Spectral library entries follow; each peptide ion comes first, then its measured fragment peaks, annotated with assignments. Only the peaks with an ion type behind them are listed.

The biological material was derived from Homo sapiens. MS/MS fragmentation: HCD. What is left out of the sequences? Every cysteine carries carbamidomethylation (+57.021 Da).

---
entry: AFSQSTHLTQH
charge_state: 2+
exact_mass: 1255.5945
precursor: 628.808
productMz: [110.072, 120.082, 156.078, 191.119, 216.099, 219.115, 221.105, 239.115, 251.152, 267.110, 284.138, 326.148, 352.199, 385.184, 480.263, 498.269, 635.329, 736.381, 823.418, 872.433, 955.467, 1038.491]
I: [604, 756, 999, 746, 123, 225, 54, 36, 47, 139, 41, 35, 65, 222, 59, 136, 166, 118, 252, 47, 66, 135]
assignment: ["immonium H", "immonium F", "y1", "a2", "SQ internal", "b2", "TH-H2O internal", "TH internal", "HL internal", "y2-NH3", "y2", "STH internal", "THL internal", "y3", "y4-H2O", "y4", "y5", "y6", "y7", "b8", "b9-H2O", "y9"]
Confidence: almost certain

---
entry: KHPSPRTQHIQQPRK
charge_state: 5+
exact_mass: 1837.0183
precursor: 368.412
productMz: [129.102, 249.135, 266.161, 320.186, 342.792, 342.994, 365.007, 365.206, 365.407, 385.237, 400.269, 450.248, 463.601, 492.612, 524.963, 528.324, 535.287, 620.328, 639.361, 656.385, 667.355, 694.892, 769.468]
I: [999, 758, 164, 176, 98, 175, 341, 407, 273, 386, 966, 184, 852, 735, 863, 406, 202, 275, 329, 824, 414, 294, 199]
assignment: ["y1-H2O", "b2-NH3", "b2", "y5-NH3(2+)", "y14(5+)", "y14(5+) M+1", "p-NH3(5+)", "p-NH3(5+) M+1", "p-NH3(5+) M+2", "y6(2+)", "y3", "b4", "y11(3+)", "y12(3+)", "y13(3+)", "y4", "b9(2+)", "PRTQH internal", "y5-NH3", "y5", "PSPRTQ internal", "y11(2+)", "y6"]
Confidence: almost certain

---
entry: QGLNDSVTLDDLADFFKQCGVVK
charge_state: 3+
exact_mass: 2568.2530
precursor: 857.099
productMz: [120.080, 129.102, 130.086, 147.112, 158.092, 168.076, 186.087, 187.144, 201.123, 215.139, 228.134, 229.117, 230.076, 246.180, 282.144, 288.155, 299.170, 344.145, 395.203, 396.185, 402.271, 445.191, 510.228, 511.211, 562.299, 649.828, 673.332, 690.356, 696.328, 706.369, 818.453, 821.395, 877.935, 928.466, 965.521, 977.992, 1079.022, 1112.584, 1140.509, 1227.616, 1298.654, 1411.730, 1526.751, 1641.795]
I: [432, 999, 355, 960, 204, 227, 712, 410, 432, 379, 310, 247, 259, 644, 323, 211, 617, 244, 199, 185, 193, 455, 330, 401, 439, 210, 433, 563, 231, 218, 637, 211, 243, 570, 637, 258, 249, 521, 385, 837, 771, 198, 205, 437]
assignment: ["immonium F", "y1-H2O", "y1-NH3", "y1", "a2", "b2-H2O", "b2", "TL-CO internal", "VT internal", "TL internal", "LN internal", "LD internal", "ND internal", "y2", "b3-NH3", "SVT internal", "b3", "LDD internal", "b4-H2O", "b4-NH3", "y4", "TLDD internal", "b5-H2O", "b5-NH3", "y5", "y11(2+)", "y6-NH3", "y6", "b7-H2O", "y12(2+)", "y7", "y14(2+)", "y15(2+)", "b9", "y8", "y17(2+)", "y19(2+)", "y9", "b11-H2O", "y10", "y11", "y12", "y13", "y14"]
Confidence: almost certain

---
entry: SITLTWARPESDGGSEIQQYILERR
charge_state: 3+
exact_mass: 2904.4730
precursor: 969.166
productMz: [159.091, 166.113, 173.128, 175.118, 187.144, 201.123, 215.138, 284.159, 288.134, 302.170, 331.219, 397.243, 489.281, 498.293, 516.303, 556.320, 609.849, 669.405, 684.373, 766.401, 774.907, 832.472, 849.494, 875.933, 902.459, 929.515, 960.534, 963.158, 980.482, 988.982, 1058.532, 1067.040, 1088.589, 1094.044, 1155.613, 1187.076, 1237.600, 1246.131, 1294.142, 1344.667, 1357.672, 1366.186, 1558.761, 1687.789]
I: [58, 163, 536, 304, 57, 223, 58, 143, 60, 278, 231, 121, 93, 50, 101, 97, 261, 105, 62, 52, 999, 98, 71, 161, 76, 152, 103, 272, 89, 375, 94, 54, 99, 217, 116, 208, 332, 76, 114, 273, 522, 190, 54, 231]
assignment: ["immonium W", "y2(2+)", "a2", "y1", "IT-CO internal", "b2", "IT internal", "b3-H2O", "TW internal", "b3", "y2", "b4-H2O", "y7(2+)", "b5-H2O", "b5", "y4-NH3", "y9(2+)", "y5-NH3", "b6-H2O", "y13-NH3(2+)", "y13(2+)", "y6-NH3", "y6", "y15(2+)", "y23(3+)", "b8", "y7-NH3", "p-H2O(3+)", "y17-NH3(2+)", "y17(2+)", "y18-NH3(2+)", "y18(2+)", "y8-NH3", "y19-NH3(2+)", "b10", "y20-NH3(2+)", "y21-NH3(2+)", "y21(2+)", "y22-NH3(2+)", "y23-NH3(2+)", "b12", "b24(2+)", "b15", "b16"]
Confidence: almost certain